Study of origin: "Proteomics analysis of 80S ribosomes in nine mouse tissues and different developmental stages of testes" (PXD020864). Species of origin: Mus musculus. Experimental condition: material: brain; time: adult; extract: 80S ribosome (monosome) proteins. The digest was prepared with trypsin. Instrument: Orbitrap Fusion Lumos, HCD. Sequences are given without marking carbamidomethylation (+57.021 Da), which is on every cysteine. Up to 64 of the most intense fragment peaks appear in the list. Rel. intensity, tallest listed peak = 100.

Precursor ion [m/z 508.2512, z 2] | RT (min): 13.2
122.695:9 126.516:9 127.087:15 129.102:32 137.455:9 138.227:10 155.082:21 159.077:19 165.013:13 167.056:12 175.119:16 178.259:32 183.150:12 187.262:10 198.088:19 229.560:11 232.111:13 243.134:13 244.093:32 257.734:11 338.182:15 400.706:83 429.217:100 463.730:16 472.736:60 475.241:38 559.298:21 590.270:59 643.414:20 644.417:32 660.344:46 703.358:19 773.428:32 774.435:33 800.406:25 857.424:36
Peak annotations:
y1: 175.119
y2: 338.182
y3: 475.241
y4: 590.270
y5: 703.358
y6: 800.406
y6 2+: 400.706
y7: 857.424
y7 2+: 429.217
y8 2+: 472.736
b2: 159.077
y8-H2O 2+: 463.730
b3-H2O: 198.088
internal-GP-CO: 127.087
internal-GP: 155.082
Possible identities:
1. ASGPIDHYR: 99%
PTMs: none
Molecular formula: C44H66N14O14
Theoretical neutral mass: 1014.4883 Da
Matched intensity: 57%
Backbone bonds with an ion: 8 of 8
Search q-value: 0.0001
From protein: Tenascin-R (Tnr, Q8BYI9)
Location: 709-717
Precursor neutral mass: 1014.488 Da
Residues whose order the peaks leave open: none